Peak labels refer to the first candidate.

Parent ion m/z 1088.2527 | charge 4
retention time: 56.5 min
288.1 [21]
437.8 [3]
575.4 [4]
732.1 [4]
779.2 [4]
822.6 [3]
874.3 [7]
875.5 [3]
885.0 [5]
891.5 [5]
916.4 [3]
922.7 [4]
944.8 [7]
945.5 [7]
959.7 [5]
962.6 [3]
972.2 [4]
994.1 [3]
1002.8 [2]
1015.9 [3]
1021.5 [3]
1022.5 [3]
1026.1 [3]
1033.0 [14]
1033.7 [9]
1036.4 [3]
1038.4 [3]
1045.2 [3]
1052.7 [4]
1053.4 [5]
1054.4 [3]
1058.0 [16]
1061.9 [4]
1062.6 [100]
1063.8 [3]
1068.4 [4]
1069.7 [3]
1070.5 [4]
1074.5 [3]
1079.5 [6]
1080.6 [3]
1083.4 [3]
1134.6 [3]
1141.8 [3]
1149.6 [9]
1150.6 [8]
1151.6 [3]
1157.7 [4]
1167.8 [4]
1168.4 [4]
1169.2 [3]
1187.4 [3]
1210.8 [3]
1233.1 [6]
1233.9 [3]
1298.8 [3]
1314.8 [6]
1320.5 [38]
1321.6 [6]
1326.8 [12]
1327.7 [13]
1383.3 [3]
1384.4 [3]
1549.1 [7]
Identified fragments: y2 +IR 288.1, y7 962.6, b7 874.3, b7^2 437.8, b8 +F 1021.5, b9 +Q 1149.6, b9^2 575.4, b15^2 891.5, b18^2 +ESC[+57.0215] 1079.5, b21^2 +GIH 1233.1, b7 M+1 875.5, b8 M+1 1022.5
Call: FRC[+57.0215]PEALFQPSFLGMESC[+57.0215]GIHETTFNSIMKC[+57.0215]D[+57.0215]VDIR (very low, 10%); or FRC[+57.0215]PEALFQPSFLGMESC[+57.0215]GIHETTFNSIMKC[+57.0215]DVD[+57.0215]IR (very low, 10%); or FRC[+57.0215]PEALFQPSFLGMESC[+57.0215]GIHETTFNSIM[+57.0215]KC[+57.0215]DVDIR (very low, 5%); or none of these (moderate, 75%)
The peaks do not settle the modification site.
Observed mass: 4348.982 Da

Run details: The sample was obtained from Mus musculus. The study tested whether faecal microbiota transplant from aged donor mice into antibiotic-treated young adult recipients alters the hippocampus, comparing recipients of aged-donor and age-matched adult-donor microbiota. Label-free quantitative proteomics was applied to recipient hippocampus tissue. The enzyme used for digestion was trypsin. Instrument = Orbitrap Fusion ETD; fragmentation = HCD. Fragment tolerance: 0.5 m/z.